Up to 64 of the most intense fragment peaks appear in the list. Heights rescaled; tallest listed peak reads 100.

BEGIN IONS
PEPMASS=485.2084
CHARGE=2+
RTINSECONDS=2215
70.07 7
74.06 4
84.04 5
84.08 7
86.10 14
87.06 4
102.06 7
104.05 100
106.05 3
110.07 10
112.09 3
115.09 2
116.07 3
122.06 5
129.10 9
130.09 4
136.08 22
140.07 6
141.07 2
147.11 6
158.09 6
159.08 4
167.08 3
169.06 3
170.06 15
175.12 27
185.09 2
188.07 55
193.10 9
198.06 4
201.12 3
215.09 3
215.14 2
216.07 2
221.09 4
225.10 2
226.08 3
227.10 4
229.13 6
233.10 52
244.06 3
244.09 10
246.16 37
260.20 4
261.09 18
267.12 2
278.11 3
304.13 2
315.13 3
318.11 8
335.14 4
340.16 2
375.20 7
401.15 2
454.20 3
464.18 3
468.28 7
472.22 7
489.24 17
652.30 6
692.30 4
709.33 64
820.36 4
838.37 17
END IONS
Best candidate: MEGYNEAR [confident]
Modifications: none
Molecular formula: C39H60N12O15S
Calculated mass: 968.4022 Da
Precursor neutral mass: 968.402 Da
Assignments:
175.12 y1
246.16 y2
375.20 y3
489.24 y4
652.30 y5
709.33 y6
838.37 y7
261.09 b2
318.11 b3
158.09 y1-NH3
229.13 y2-NH3
472.22 y4-NH3
692.30 y6-NH3
820.36 y7-H2O
233.10 a2
193.10 int. GY-CO
221.09 int. GY
226.08 int. NE-H2O
244.09 int. NE
278.11 int. YN
315.13 int. NEA
335.14 int. GYN
464.18 int. EGYN
84.04 imm E-H2O
87.06 imm N
102.06 imm E
104.05 imm M
112.09 imm R-NH3
136.08 imm Y

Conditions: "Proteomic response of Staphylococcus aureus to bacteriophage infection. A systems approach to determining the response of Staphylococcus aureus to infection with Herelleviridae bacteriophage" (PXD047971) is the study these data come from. The sample was sourced from Staphylococcus aureus. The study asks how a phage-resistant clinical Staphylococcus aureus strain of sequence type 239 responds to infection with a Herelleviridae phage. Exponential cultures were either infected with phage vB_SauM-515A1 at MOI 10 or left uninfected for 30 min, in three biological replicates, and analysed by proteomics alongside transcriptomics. Sample conditions: strain: SA191REV (sequence type 239); material: cells; medium: LB. Proteolysis was carried out with trypsin. Instrument | Q Exactive HF.